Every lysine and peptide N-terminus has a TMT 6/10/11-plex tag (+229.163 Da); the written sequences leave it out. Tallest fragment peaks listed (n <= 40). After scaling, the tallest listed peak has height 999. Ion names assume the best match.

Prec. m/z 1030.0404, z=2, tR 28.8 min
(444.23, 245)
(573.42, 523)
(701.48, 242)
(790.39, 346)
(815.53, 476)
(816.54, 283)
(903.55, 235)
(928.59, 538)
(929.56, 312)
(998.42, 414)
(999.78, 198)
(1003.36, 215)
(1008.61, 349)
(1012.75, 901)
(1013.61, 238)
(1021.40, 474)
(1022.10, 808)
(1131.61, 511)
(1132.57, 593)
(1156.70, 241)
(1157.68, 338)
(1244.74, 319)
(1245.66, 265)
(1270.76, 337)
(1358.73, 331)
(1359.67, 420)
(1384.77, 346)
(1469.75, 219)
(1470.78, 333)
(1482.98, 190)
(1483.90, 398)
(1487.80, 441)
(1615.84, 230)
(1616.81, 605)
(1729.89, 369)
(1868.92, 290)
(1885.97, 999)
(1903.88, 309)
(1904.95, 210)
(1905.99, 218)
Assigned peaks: 790.39 (y7) | 903.55 (y8 +L) | 1131.61 (y10 +NN) | 1244.74 (y11 +I) | 1358.73 (y12 +N) | 1615.84 (y14 +EQ) | 444.23 (b2 +TI) | 573.42 (b3 +E) | 701.48 (b4 +Q) | 815.53 (b5 +N) | 928.59 (b6 +I) | 1156.70 (b8 +NN) | 1482.98 (b11 +LNV) | 1469.75 (y13-NH3) | 1021.40 (p-H2O++) | 816.54 (b5 13C) | 929.56 (b6 13C) | 1245.66 (y11 13C)
Putative IDs:
  TIEQNINNLNVSEADR: 99%
Mods: only the fixed ones
Calculated mass: 2058.0545 Da
Mass error: +5.7 ppm
Matched intensity: 39%
Bonds covered: 8 of 15
Protein's organism: Homo sapiens
Neutral mass: 2058.066 Da
Residues whose order the peaks leave open: T1-I2, N10-V11, S12-R16

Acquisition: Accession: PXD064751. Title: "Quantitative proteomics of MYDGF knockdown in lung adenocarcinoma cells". The origin of the sample is Homo sapiens. The sample was digested using trypsin. Tandem mass spectra were obtained on Orbitrap Fusion Lumos by means of CID fragmentation. Fragments were measured at unit resolution, so match them within 0.5 m/z.